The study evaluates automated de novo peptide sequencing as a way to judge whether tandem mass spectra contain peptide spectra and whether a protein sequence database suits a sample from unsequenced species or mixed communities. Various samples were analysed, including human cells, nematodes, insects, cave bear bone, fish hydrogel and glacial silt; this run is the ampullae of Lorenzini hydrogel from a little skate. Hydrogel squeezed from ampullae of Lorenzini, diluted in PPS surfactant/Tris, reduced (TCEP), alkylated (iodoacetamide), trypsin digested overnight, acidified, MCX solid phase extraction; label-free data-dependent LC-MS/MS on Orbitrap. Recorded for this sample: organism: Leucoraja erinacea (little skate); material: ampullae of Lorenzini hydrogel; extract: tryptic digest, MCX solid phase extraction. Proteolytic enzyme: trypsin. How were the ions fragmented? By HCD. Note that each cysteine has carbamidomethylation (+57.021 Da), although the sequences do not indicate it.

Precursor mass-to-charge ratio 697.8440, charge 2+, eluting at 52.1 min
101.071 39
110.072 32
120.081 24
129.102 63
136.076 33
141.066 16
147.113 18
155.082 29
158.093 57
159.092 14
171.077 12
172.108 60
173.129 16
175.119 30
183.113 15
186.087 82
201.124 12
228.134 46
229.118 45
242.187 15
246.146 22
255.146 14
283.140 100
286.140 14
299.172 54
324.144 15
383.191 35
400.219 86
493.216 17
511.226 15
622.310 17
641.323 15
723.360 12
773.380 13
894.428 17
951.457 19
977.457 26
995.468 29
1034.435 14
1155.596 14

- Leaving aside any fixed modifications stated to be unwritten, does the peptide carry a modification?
  No, nothing to report.

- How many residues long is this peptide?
  It contains 13 residues.

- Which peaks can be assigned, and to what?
  y2 246.146, y4 400.219, y8 773.380, b2 186.087, b3 299.172, b5 622.310, b6 723.360, b8 894.428, b9 995.468, y2-H2O 228.134, y2-NH3 229.118, y3-NH3 286.140, y4-NH3 383.191, b9-H2O 977.457, a2 158.093, internal PG 155.082, internal PGQ 283.140, internal WH 324.144, Q immonium 101.071, H immonium 110.072, W immonium 159.092

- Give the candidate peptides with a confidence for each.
  NALWHTGNTPGQV, very strong

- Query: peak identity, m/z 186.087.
  The peak at m/z 186.087 comes from b2, that is, the first 2 residues (NA), charge 1+.